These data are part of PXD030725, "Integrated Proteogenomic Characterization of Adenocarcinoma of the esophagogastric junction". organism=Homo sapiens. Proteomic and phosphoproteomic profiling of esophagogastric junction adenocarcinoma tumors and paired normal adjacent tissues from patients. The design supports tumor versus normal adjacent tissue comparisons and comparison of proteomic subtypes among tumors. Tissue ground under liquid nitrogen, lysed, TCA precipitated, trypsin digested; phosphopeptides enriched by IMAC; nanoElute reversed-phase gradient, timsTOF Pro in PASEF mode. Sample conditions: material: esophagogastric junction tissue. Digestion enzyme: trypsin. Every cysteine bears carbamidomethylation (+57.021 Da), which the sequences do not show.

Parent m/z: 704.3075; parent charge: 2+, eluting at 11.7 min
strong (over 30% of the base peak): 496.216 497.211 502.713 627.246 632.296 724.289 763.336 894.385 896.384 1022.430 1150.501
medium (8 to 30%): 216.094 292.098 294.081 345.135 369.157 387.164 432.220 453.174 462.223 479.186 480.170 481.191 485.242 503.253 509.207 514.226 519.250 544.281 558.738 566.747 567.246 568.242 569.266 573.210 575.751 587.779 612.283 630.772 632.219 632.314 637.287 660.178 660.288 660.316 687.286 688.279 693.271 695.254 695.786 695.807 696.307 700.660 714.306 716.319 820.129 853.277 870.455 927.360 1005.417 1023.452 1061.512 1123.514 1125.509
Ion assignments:
432.22  y3
503.25  y4
632.30  y5
763.34  y6
894.39  y7
1022.43  y8
1150.50  y9
575.75  y9^2
514.23  b4
485.24  y4-18
1005.42  y8-17
502.71  y8-18^2
566.75  y9-18^2
567.25  y9-17^2
630.77  y10-18^2
496.22  b4-18
627.25  b5-18
695.79  precursor-17^2
Matches:
* EQQQMMEAQER	99%
Chemical formula: C54H90N18O22S2 | Monoisotopic mass: 1406.5918 Da | Explained intensity: 40% | Precursor neutral mass: 1406.600 Da